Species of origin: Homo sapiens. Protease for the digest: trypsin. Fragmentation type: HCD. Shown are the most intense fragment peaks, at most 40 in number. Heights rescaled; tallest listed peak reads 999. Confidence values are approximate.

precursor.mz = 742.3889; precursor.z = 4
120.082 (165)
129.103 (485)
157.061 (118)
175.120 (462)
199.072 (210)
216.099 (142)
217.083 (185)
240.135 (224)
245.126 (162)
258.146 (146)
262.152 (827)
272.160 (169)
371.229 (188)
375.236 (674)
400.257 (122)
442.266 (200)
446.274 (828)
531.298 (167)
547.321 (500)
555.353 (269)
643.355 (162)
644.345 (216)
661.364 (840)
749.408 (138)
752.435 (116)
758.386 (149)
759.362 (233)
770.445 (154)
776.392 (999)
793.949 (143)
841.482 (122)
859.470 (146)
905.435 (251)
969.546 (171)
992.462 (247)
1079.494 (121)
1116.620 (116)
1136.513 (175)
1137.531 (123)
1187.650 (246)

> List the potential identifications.
* KELALNTAQFAKSLAMLGSSEDNTALSR, probability 0.99

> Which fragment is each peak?
immonium F (120.082), y1 (175.120), SE-H2O internal (199.072), NT internal (216.099), SE internal (217.083), b2-H2O (240.135), y2-NH3 (245.126), b2 (258.146), y2 (262.152), SLA internal (272.160), b3 (371.229), y3 (375.236), AKSL internal (400.257), b4 (442.266), y4 (446.274), y5 (547.321), b5 (555.353), y6-H2O (643.355), y6-NH3 (644.345), y6 (661.364), b7-H2O (752.435), y7-H2O (758.386), y7-NH3 (759.362), b7 (770.445), y7 (776.392), b15(2+) (793.949), b8 (841.482), b16(2+) (859.470), y8 (905.435), b9 (969.546), y9 (992.462), y10 (1079.494), b10 (1116.620), y11 (1136.513), b11 (1187.650)

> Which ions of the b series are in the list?
b2, b3, b4, b5, b7, b8, b9, b10, b11, b15 and b16.

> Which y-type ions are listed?
y1, y2, y3, y4, y5, y6, y7, y8, y9, y10 and y11.